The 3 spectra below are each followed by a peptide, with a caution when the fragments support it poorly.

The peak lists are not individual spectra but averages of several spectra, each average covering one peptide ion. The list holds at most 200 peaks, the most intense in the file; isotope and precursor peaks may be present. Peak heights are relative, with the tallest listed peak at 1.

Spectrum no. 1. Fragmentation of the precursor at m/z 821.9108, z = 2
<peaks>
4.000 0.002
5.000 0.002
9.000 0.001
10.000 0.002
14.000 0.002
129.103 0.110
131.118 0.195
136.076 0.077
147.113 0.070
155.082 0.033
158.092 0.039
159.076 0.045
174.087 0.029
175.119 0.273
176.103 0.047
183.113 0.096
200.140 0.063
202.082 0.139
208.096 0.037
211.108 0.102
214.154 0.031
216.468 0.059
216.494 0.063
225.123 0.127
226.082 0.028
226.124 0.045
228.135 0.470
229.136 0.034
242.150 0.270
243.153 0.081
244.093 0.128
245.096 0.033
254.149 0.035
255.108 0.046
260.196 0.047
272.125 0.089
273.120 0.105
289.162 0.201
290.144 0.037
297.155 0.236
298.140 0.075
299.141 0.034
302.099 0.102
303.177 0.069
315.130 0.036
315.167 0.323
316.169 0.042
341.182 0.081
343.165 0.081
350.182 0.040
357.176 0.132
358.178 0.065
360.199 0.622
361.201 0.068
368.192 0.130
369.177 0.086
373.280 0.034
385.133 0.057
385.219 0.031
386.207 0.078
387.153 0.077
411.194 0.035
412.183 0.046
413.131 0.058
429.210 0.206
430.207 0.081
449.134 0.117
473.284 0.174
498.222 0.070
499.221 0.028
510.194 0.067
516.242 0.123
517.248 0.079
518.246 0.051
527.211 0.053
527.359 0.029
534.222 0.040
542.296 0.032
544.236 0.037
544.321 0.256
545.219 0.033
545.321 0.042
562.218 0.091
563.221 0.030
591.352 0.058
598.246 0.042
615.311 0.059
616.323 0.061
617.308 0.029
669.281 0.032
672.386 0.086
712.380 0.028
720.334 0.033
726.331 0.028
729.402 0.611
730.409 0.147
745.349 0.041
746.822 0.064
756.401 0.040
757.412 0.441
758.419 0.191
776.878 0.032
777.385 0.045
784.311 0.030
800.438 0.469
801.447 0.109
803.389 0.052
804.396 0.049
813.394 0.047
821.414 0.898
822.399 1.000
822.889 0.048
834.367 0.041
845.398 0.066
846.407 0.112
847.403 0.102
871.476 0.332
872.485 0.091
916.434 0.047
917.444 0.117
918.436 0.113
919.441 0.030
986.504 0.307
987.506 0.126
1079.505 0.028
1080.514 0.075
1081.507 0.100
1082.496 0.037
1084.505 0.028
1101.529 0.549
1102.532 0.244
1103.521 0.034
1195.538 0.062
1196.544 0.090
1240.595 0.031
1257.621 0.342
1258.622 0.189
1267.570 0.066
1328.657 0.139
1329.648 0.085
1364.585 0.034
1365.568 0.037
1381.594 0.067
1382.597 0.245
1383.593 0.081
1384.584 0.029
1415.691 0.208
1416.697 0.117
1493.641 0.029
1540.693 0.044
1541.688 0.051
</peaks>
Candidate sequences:
- INSAK(fo)DDAAGQAIANR: 99%
Formula: C66H111N23O26
Theoretical neutral mass: 1641.8071 Da
Cleavages seen: 14 of 15
Peak identities: y3 = 360.199, y7 = 729.402, y11 = 1101.529, b2 = 228.135, y8 = 800.438, y12 = 1257.621, y9 = 871.476, b3 = 315.167, y10 = 986.504, y1 = 175.119, y5 = 544.321, y11 isotope = 1102.532, b3-H2O = 297.155, y14 = 1415.691, NSAK(fo) internal = 429.210, y2 = 289.162, y12 isotope = 1258.622, y4 = 473.284, y7 isotope = 730.409, y13 = 1328.657, NS internal = 202.082, b4-H2O = 368.192, y10 isotope = 987.506, y14 isotope = 1416.697, y8 isotope = 801.447, NSA internal = 273.120, b2-NH3 = 211.108, DDA internal = 302.099, y9 isotope = 872.485, K(fo)D internal = 272.125, b4-NH3 = 369.177, y6 = 672.386, y13 isotope = 1329.648, NSAK(fo) internal isotope = 430.207, AK(fo)D internal = 343.165, b4 = 386.207, K(fo)DD internal = 387.153, b3-NH3 = 298.140, y3 isotope = 361.201, a2 = 200.140, parent-NH3^2+ = 813.394, NSA-H2O internal = 255.108, SA internal = 159.076, y5 isotope = 545.321, b3 isotope = 316.169, y1-NH3 = 158.092, DAAG internal = 315.130, b2 isotope = 229.136, b3-NH3 isotope = 299.141, y11 2nd isotope = 1103.521, b5 = 542.296, y12-NH3 = 1240.595, NS-CO internal = 174.087, y11-NH3 = 1084.505, y7-NH3 = 712.380

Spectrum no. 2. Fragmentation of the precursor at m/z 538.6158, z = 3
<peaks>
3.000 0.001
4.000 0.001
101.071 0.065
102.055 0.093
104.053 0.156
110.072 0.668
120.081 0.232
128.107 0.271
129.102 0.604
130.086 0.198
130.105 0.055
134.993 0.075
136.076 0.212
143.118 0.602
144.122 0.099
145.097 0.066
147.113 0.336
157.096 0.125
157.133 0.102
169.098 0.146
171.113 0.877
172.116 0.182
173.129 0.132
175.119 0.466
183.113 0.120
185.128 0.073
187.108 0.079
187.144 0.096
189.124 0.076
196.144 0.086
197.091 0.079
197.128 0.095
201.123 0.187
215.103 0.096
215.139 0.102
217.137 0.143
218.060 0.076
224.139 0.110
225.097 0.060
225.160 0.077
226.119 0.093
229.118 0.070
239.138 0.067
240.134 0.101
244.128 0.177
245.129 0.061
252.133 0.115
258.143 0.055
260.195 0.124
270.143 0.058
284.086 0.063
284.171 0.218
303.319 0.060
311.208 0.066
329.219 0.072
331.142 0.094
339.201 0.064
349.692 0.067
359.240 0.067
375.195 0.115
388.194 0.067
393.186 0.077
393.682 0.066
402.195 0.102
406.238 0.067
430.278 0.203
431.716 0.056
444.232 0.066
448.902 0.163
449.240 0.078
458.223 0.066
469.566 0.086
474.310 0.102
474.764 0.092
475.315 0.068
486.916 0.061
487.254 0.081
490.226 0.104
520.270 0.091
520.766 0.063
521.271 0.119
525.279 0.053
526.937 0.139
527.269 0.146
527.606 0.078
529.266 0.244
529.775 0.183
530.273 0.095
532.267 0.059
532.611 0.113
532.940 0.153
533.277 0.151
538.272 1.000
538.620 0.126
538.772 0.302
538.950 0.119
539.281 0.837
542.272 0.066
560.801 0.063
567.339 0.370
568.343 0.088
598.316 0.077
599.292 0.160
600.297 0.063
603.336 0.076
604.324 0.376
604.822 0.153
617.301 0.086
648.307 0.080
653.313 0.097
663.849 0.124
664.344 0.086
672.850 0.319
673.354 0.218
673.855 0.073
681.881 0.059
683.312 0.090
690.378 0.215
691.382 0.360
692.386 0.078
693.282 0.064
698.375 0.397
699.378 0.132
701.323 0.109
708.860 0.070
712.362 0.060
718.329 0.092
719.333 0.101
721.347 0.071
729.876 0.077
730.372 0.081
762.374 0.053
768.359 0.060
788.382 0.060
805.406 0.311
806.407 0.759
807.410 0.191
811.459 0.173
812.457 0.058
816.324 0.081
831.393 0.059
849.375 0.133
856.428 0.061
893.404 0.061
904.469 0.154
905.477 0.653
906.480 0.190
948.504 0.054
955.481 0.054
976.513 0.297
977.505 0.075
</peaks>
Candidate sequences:
- (ac)-LNHSATHLMHAALR: 99%
Formula: C69H112N24O19S
Theoretical neutral mass: 1612.8256 Da
Cleavages seen: 12 of 13
Peak identities: immonium H = 110.072, y1 = 175.119, y6 = 698.375, y11^2+ = 604.324, y5 = 567.339, y12^2+ = 672.850, a1 = 128.107, y5^2+ = 284.171, y12^2+ isotope = 673.354, y4 = 430.278, parent^2+ = 807.410, y7 = 811.459, y12^3+ = 448.902, immonium M = 104.053, parent-NH3^3+ = 532.940, y11^2+ isotope = 604.822, parent-NH3^3+ isotope = 533.277, y6 isotope = 699.378, parent^3+ = 538.620, parent^3+ isotope = 538.950, b2-H2O = 252.133, parent-H2O^3+ = 532.611, b7^2+ = 402.195, y8^2+ = 474.764, y5 isotope = 568.343, y13^2+ isotope = 730.372, y13^3+ isotope = 487.254, b6-H2O = 648.307, y12^3+ isotope = 449.240, b7-H2O^2+ = 393.186, y13^2+ = 729.876, y12^2+ 2nd isotope = 673.855, y3 = 359.240, y7^2+ = 406.238, y6^2+ = 349.692, b7-NH3^2+ = 393.682, y10^2+ = 560.801, y13^3+ = 486.916, y7 isotope = 812.457, b2 = 270.143, y9^2+ = 525.279

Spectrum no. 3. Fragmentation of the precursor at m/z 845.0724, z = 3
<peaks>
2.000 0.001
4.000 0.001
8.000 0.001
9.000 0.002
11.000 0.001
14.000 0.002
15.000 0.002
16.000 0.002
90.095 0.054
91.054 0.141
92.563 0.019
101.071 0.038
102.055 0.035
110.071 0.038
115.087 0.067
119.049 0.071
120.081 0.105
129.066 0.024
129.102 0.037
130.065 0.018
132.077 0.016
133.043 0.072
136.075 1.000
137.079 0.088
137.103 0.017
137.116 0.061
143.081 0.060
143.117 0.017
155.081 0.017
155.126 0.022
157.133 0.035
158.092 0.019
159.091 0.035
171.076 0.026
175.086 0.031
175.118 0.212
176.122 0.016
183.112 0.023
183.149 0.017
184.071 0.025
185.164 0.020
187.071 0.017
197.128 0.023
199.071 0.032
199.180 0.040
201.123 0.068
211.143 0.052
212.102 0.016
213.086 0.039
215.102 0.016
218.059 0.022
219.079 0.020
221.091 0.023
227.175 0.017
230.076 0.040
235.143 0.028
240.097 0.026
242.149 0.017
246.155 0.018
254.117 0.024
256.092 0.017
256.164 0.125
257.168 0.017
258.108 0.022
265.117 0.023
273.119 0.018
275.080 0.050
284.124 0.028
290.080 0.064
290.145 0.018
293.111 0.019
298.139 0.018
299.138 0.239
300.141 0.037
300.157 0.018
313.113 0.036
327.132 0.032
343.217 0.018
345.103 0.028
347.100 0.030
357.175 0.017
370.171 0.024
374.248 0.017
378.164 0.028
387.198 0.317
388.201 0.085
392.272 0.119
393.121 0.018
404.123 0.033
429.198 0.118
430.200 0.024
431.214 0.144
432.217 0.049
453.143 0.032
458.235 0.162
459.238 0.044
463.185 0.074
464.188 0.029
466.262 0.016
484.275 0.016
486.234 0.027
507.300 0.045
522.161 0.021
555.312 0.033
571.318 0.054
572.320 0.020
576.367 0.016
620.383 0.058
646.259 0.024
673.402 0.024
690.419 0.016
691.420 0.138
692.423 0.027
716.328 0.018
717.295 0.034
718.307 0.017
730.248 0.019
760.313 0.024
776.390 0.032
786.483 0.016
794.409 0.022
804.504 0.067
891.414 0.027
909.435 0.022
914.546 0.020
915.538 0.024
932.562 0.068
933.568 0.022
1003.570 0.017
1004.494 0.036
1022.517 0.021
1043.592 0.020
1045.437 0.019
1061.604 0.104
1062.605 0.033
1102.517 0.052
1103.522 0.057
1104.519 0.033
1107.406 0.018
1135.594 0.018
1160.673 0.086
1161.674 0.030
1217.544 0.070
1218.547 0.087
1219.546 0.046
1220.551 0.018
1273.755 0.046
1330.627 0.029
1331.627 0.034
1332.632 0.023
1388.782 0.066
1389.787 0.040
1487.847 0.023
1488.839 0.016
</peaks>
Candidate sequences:
- YYGGCE(cam)Y(cam)VDIVEQLAID(cam)R(cam)AK: 10%
- YYGGCE(cam)Y(cam)VDIVE(cam)QLAIDR(cam)AK: 10%
- YYGGCE(cam)Y(cam)VD(cam)IVEQLAIDR(cam)AK: 10%
- (cam)-YYGGCEY(cam)VDIVEQLAID(cam)R(cam)AK: 10%
- something else: 60%
Peak identities, assuming the first: immonium Y = 136.075, a2 = 299.138, immonium Y isotope = 137.079, y2-NH3 = 201.123, immonium Q = 101.071, y1-H2O = 129.102, a2 isotope = 300.141, immonium E = 102.055, GGCE(cam) internal = 404.123, b2 = 327.132, GCE(cam) internal = 347.100, GGC internal = 218.059, b6 = 730.248, VEQ internal = 357.175

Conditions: The sample was taken from Escherichia coli. Ions fragmented via HCD.